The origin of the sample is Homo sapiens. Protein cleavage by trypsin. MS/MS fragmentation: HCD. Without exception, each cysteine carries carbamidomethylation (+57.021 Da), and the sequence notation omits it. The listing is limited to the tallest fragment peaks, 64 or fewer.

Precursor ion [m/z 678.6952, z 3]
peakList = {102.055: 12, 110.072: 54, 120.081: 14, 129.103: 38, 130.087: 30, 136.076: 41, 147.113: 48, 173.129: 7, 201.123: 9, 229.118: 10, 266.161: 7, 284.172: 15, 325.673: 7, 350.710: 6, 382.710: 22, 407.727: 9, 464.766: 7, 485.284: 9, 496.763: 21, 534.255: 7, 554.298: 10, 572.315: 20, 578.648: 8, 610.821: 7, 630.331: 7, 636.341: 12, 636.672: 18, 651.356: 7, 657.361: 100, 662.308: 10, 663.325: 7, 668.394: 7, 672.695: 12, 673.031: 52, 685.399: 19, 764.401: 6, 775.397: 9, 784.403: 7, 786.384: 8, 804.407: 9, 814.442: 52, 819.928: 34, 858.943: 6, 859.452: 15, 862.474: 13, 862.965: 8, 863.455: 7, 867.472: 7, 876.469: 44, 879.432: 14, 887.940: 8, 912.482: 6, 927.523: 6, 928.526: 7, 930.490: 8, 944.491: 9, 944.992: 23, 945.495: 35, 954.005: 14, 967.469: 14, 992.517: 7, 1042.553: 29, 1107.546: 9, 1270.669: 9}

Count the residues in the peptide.
Length: 17 residues.

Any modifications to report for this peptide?
Yes, the peptide carries oxidation on M13.

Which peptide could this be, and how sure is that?
RTVQSLEIDLDSM[+15.9949]RNLK (very strong, 99%)

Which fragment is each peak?
immonium E 102.06 | y1-H2O 129.10 | y1-NH3 130.09 | y1 147.11 | y6-CH4SO++ 350.71 | y6++ 382.71 | b7++ 407.73 | y8-CH4SO++ 464.77 | b4 485.28 | y8++ 496.76 | b5-H2O 554.30 | b5 572.32 | y10++ 610.82 | p-CH4SO+++ 657.36 | p-H2O+++ 672.70 | b6 685.40 | y6 764.40 | y13++ 775.40 | b7 814.44 | y7 879.43 | b15++ 887.94 | b8 927.52 | y8-CH4SO 928.53 | y16-H2O++ 930.49 | b16++ 944.49 | y8 992.52 | b9 1042.55 | y9 1107.55 | b11 1270.67

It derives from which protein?
Keratin, type I cytoskeletal 18 (KRT18, P05783), residues 301 to 317.

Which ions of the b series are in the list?
b4, b5, b6, b7, b8, b9, b11, b15 and b16.

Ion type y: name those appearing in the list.
y1, y6, y7, y8, y9, y10 and y13.

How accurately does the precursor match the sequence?
Calculation gives m/z 678.6931, hence an error of +3.1 ppm.